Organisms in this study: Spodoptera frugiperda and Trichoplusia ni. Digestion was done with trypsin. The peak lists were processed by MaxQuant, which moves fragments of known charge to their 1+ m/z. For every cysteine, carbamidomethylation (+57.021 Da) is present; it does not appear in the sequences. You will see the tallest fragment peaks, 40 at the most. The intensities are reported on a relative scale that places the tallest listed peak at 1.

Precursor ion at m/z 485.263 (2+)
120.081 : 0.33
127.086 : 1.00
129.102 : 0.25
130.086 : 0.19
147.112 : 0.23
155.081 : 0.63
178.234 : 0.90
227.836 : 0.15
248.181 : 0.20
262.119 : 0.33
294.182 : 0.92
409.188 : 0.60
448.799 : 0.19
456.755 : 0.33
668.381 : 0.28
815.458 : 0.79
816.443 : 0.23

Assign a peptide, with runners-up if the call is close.
GPFNFIFK, very high, 99%

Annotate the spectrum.
m/z 147.112: y1
m/z 294.182: y2
m/z 668.381: y5
m/z 815.458: y6
m/z 456.755: y7^2+
m/z 155.081: b2
m/z 129.102: y1-18
m/z 130.086: y1-17
m/z 127.086: a2
m/z 262.119: FN internal
m/z 409.188: FNF internal
m/z 120.081: immonium F

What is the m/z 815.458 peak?
The ion observed at m/z 815.458 is y6. It represents the last 6 residues (FNFIFK), charge 1+.